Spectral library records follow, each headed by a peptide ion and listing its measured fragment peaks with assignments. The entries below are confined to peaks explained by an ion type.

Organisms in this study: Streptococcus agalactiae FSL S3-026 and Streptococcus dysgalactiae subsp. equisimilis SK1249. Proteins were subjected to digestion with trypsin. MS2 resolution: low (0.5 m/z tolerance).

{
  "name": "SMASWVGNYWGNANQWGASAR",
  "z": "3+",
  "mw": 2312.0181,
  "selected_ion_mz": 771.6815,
  "productMz": [333.19, 461.25, 545.23, 563.20, 566.45, 644.33, 647.37, 648.38, 659.54, 662.31, 663.36, 713.11, 741.11, 758.48, 798.04, 826.61, 876.13, 889.47, 927.17, 955.62, 969.19, 991.25, 996.43, 1012.76, 1182.52],
  "height": [11, 48, 10, 11, 32, 11, 38, 14, 37, 35, 11, 27, 31, 12, 10, 100, 49, 15, 45, 11, 14, 20, 15, 11, 12],
  "label": ["y3", "y5", "b5-H2O", "b5", "y11²⁺", "b6-H2O", "y6", "y6+i", "y12²⁺", "b6", "b6+i", "b13²⁺", "y13²⁺", "y7-NH3", "y14²⁺", "y15²⁺", "y16²⁺", "y8", "b16²⁺", "b17²⁺", "y17²⁺", "b18²⁺", "b9", "y18²⁺", "b10"]
}
Confidence in the match: almost certain, 99%

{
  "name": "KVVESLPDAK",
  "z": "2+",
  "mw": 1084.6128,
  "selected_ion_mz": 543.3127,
  "productMz": [218.04, 430.22, 456.28, 630.35, 631.37, 656.41, 657.42, 759.37, 760.37, 858.48, 859.47, 868.47, 869.44, 957.49, 958.50],
  "height": [38, 13, 6, 11, 5, 13, 5, 10, 5, 35, 18, 100, 43, 36, 17],
  "label": ["y2", "y4", "b4", "y6", "y6+i", "b6", "b6+i", "y7", "y7+i", "y8", "y8+i", "b8", "b8+i", "y9", "y9+i"]
}
Confidence in the match: almost certain, 99%